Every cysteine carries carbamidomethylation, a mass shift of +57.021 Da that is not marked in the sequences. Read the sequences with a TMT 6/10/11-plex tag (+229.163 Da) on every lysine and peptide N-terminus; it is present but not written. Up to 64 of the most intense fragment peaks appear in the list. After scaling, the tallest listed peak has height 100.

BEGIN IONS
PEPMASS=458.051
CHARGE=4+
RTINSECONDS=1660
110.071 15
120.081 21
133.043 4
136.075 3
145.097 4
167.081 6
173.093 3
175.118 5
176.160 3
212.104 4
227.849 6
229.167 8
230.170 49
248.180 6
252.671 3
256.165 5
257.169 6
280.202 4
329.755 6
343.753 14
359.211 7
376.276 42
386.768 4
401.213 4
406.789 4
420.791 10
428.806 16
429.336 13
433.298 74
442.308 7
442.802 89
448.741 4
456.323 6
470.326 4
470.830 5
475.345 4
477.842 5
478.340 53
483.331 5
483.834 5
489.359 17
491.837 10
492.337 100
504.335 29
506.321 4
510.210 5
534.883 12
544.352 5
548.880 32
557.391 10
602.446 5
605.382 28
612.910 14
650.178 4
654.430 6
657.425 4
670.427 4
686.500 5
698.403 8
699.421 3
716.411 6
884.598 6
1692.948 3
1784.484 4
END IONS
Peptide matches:
#1 KVPTVLQTAGK - 0.99
PTMs: only the fixed ones; Chemical formula: C75[13C]12H152N17[15N]3O21; Theoretical neutral mass: 1828.1755 Da; Share of listed intensity explained: 60%; Backbone bonds with an ion: 8 of 10; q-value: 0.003; Neutral mass: 1828.175 Da; Order taken from the database: K1-V2, P3-T4
Fragment matches:
ion	m/z
TA-CO internal	145.097
TA internal	173.093
tag ion	230.170
y3++	252.671
b2++	343.753
y1+	376.276
y2+	433.298
b4++	442.802
b5-H2O++	483.331
b5-H2O++ isotope	483.834
b5++	492.337
y3+	504.335
b6++	548.880
y4+	605.382
b7++	612.910
b8-H2O++	654.430
b2+	686.500
y5-NH3+	716.411
b4+	884.598

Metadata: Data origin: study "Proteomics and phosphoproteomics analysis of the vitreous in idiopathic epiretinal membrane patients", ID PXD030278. In terms of species, the sample is from Homo sapiens. The sample: material: vitreous humor. Peptides were generated by digestion with trypsin. Instrument and fragmentation method: Orbitrap Exploris 480, HCD.